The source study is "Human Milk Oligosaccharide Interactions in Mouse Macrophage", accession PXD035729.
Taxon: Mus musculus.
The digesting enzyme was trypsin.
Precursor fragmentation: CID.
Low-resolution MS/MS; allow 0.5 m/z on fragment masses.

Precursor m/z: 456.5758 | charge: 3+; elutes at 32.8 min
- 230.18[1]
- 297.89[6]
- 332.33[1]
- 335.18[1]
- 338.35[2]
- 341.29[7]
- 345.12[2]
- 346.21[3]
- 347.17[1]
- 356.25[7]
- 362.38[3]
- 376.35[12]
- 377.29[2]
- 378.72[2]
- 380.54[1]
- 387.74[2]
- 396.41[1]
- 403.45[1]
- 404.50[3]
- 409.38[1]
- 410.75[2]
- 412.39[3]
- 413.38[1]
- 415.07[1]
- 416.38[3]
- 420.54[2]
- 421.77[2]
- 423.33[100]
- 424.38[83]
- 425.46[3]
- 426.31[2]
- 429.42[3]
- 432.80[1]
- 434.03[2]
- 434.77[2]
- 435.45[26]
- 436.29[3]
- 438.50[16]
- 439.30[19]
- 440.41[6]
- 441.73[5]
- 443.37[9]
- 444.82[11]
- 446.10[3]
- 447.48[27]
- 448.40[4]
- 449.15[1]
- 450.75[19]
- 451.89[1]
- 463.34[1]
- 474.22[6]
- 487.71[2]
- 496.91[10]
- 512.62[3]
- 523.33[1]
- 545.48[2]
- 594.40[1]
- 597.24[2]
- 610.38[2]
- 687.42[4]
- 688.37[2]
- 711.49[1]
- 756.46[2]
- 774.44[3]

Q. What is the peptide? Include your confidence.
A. RLDSGSASM[Oxidation]AK[TMT6plex] (high)

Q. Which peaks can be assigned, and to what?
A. y1 = 376.35, y2 = 447.48, y6 2+ = 420.54, b7 = 687.42, b8 = 774.44, b10 2+ = 496.91, y2-H2O = 429.42, prec-H2O 3+ = 450.75, y1 isotope = 377.29, y2 isotope = 448.40, b7 isotope = 688.37